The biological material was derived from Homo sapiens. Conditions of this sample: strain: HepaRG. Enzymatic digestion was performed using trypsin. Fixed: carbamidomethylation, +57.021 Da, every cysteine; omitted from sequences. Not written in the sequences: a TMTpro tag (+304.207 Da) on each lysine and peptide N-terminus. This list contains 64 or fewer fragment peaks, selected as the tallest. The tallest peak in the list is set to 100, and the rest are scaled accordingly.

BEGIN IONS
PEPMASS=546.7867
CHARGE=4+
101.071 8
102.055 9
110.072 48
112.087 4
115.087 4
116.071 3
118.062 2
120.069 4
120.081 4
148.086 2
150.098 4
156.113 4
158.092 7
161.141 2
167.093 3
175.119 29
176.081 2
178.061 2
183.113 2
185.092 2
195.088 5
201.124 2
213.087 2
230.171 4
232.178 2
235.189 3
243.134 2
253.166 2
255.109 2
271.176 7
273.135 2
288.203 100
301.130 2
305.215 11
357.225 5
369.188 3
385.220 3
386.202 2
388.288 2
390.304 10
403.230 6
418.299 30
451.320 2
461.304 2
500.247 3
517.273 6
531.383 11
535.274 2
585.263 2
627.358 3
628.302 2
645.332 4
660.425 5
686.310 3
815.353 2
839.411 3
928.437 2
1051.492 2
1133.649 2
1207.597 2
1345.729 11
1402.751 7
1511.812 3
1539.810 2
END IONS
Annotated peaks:
| m/z | ion |
|---|---|
| 101.071 | Imm-Q |
| 102.055 | Imm-E |
| 110.072 | Imm-H |
| 112.087 | Imm-R-NH3 |
| 158.092 | y1-NH3 |
| 167.093 | internal GH-CO |
| 175.119 | y1 |
| 185.092 | internal PD-CO |
| 195.088 | internal GH |
| 213.087 | internal PD |
| 243.134 | internal LE |
| 271.176 | y2-NH3 |
| 288.203 | y2 |
| 305.215 | whole tag |
| 369.188 | internal DRP |
| 385.220 | y3-H2O |
| 386.202 | y3-NH3 |
| 390.304 | a1 |
| 403.230 | y3 |
| 418.299 | b1 |
| 500.247 | y4-NH3 |
| 517.273 | y4 |
| 531.383 | b2 |
| 628.302 | y5-NH3 |
| 645.332 | y5 |
| 660.425 | b3 |
| 839.411 | y7 |
| 1051.492 | y9 |
| 1133.649 | b7 |
| 1207.597 | y10 |
| 1345.729 | b9 |
| 1402.751 | b10 |
| 1511.812 | a11 |
| 1539.810 | b11 |
Possible peptides:
  LLETTDRPDGHQNN(deam)LR: 0.99
Modifications: deamidation on N14
Molecular formula: C85[13C]7H151N27[15N]2O32
Error: -3.6 ppm
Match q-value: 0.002
Species: Homo sapiens
Order not shown by the fragments: T4-D6, P8-D9